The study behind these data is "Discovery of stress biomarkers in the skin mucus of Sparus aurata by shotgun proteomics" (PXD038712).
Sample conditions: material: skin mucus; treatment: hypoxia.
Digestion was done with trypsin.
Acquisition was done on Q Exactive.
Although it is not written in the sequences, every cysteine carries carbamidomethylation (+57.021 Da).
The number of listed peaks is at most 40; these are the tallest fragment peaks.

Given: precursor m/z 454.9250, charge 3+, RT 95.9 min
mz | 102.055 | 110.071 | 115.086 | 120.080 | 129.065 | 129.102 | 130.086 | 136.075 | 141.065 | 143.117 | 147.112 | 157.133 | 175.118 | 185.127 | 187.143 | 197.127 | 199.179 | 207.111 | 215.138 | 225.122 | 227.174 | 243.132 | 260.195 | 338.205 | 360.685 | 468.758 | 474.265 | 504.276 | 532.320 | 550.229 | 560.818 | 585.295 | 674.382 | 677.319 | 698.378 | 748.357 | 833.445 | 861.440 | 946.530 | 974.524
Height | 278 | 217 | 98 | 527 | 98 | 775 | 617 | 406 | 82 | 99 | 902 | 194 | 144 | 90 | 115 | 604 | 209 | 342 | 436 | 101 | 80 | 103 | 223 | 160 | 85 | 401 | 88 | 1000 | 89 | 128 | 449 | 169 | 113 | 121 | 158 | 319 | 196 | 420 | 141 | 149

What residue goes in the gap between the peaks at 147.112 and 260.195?
The spacing comes out at 113.083. That corresponds to leucine or isoleucine (L/I), residue mass 113.084.

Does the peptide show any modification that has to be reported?
No, none.

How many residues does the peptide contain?
11 residues.

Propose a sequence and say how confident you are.
ELLALRDEYLK (0.99)

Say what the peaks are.
102.055 a1 | 129.102 y1-18 | 130.086 y1-17 | 136.075 immonium Y | 147.112 y1 | 157.133 internal-LA-28 | 185.127 internal-LA | 199.179 internal-LL-28 | 215.138 a2 | 225.122 b2-18 | 227.174 internal-LL | 243.132 b2 | 260.195 y2 | 338.205 b3-18 | 468.758 y7(2+) | 504.276 y8(2+) | 560.818 y9(2+)

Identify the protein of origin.
Myotubularin (MTM1, A0A671WI66), residues 554 to 564.

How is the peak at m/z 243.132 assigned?
m/z 243.132 represents b2, namely the first 2 residues (EL), charge 1+.

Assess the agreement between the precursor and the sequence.
With a calculated m/z of 454.9258, the error comes to -1.7 ppm.